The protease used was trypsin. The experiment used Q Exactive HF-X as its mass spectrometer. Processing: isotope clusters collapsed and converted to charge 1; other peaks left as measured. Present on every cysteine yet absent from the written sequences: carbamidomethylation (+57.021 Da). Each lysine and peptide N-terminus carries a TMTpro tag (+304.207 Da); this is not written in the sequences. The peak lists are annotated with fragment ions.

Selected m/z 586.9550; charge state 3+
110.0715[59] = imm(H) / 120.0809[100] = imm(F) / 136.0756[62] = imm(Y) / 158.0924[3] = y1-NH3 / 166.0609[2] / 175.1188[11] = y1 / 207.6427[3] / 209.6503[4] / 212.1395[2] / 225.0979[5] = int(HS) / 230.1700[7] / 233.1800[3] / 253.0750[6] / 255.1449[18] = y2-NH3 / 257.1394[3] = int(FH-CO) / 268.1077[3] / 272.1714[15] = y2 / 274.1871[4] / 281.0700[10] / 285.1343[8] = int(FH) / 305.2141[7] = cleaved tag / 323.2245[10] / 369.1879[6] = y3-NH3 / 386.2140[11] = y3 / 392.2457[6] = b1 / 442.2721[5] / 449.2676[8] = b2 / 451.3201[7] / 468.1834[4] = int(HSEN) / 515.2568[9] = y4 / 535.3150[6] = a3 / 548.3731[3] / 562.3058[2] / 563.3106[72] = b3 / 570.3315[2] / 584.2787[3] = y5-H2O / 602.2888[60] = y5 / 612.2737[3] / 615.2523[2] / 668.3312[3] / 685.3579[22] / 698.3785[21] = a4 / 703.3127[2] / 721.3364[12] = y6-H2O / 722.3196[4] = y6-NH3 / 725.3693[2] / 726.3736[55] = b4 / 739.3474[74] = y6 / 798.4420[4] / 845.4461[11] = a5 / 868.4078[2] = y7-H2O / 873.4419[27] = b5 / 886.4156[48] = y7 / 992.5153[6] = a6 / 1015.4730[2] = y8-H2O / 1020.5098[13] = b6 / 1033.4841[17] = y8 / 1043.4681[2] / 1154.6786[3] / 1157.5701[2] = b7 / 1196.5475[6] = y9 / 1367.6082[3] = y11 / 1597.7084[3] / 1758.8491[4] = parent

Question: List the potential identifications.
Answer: SGNYFFHSENPR
Reliability: confident, 99%
Not ruled out: n/a

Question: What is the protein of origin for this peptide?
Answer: Transmembrane protein 43 (TMEM43, A0A9F2WBE0), residues 214 to 225.

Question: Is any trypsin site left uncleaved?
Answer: None present.

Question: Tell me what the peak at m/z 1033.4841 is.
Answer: m/z 1033.4841: y8, the last 8 residues (FFHSENPR), charge 1+.

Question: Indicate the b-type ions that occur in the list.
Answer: b1, b2, b3, b4, b5, b6 and b7.